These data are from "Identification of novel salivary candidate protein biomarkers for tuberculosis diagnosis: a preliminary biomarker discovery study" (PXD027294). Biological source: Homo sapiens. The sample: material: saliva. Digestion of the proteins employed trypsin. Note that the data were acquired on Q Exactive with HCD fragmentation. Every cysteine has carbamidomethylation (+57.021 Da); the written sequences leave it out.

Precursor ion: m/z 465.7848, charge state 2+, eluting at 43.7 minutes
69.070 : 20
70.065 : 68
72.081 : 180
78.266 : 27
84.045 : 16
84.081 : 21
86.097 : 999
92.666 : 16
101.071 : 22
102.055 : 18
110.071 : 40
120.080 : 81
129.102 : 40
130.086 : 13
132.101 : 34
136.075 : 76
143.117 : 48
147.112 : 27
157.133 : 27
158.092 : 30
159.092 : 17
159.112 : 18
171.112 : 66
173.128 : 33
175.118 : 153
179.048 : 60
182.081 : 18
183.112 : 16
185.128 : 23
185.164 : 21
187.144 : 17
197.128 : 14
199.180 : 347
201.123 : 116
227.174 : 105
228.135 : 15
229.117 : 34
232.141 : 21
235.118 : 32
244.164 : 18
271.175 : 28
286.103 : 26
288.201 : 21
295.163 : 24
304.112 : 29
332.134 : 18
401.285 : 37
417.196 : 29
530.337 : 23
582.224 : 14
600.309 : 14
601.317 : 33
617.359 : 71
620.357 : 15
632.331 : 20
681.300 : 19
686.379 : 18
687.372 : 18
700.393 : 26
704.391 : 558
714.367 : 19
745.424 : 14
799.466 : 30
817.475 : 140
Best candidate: ILSSELLR (99%)
Monoisotopic mass: 929.5546 Da; Mass error: +0.5 ppm; Bond coverage: 6 of 7; From protein: Desmoglein-3 (DSG3, P32926); Species: Homo sapiens; Specificity: one end was not made by the enzyme; Residues the ladder does not order: S4-E5
Peaks accounted for:
  175.118 y1
  288.201 y2
  401.285 y3
  617.359 y5
  704.391 y6
  817.475 y7
  227.174 b2
  158.092 y1-NH3
  271.175 y2-NH3
  686.379 y6-H2O
  799.466 y7-H2O
  199.180 a2
  173.128 int(LS-CO)
  183.112 int(LS-H2O)
  201.123 int(LS)
  286.103 int(SSE-H2O)
  304.112 int(SSE)
  417.196 int(LSSE)
  84.045 imm E-H2O
  86.097 imm L/I
  102.055 imm E